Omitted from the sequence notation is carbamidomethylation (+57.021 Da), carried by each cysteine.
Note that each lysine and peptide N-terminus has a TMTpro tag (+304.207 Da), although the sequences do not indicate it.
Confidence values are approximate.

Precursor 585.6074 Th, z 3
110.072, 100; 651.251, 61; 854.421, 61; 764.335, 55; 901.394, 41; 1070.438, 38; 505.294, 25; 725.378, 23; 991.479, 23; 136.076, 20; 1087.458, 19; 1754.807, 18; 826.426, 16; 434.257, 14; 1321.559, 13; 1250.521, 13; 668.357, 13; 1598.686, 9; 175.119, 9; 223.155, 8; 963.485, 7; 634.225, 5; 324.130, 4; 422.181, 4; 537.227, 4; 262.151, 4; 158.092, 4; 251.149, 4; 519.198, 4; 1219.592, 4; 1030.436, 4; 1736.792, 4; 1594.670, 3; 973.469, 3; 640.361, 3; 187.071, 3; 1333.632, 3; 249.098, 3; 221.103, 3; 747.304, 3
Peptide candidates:
1. EAYGEHIDNCSR (firm)
Chemical formula: C66[13C]7H112N20[15N]2O26S; Calculated monoisotopic mass: 1753.8014 Da; Mass error: -0.6 ppm; Share of listed intensity explained: 96%; Backbone bonds with an ion: 11 of 11; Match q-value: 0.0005; From protein: Rho GTPase-activating protein 18 (ARHGAP18, A0A9F2Q3Z2); Location: 218-229; Order not fixed by the main ion series: none
Fragment annotation:
m/z 110.072: immonium H
m/z 651.251: y(5)
m/z 854.421: b(5)
m/z 764.335: y(6)
m/z 901.394: y(7)
m/z 1070.438: y(9)-NH3
m/z 505.294: b(2)
m/z 725.378: b(4)
m/z 991.479: b(6)
m/z 136.076: immonium Y
m/z 1087.458: y(9)
m/z 1754.807: prec
m/z 826.426: a(5)
m/z 434.257: b(1)
m/z 1321.559: y(11)
m/z 1250.521: y(10)
m/z 668.357: b(3)
m/z 175.119: y(1)
m/z 223.155: internal HI-CO
m/z 963.485: a(6)
m/z 634.225: y(5)-NH3
m/z 324.130: internal GEH
m/z 422.181: y(3)
m/z 262.151: y(2)
m/z 158.092: y(1)-NH3
m/z 251.149: internal HI
m/z 519.198: y(4)-NH3
m/z 1219.592: b(8)
m/z 1030.436: y(8)
m/z 973.469: b(6)-H2O
m/z 640.361: a(3)
m/z 187.071: internal GE
m/z 1333.632: b(9)
m/z 747.304: y(6)-NH3

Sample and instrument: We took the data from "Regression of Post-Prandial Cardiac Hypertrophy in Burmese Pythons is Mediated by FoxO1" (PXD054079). Sample origin: Python bivittatus. Sample details: material: heart ventricle tissue; mixed: pooled feeding timepoints (TMT multiplex). For digestion, trypsin was used. MS/MS acquired on Q Exactive HF-X. The software merged each recognised isotope cluster into one peak at charge 1.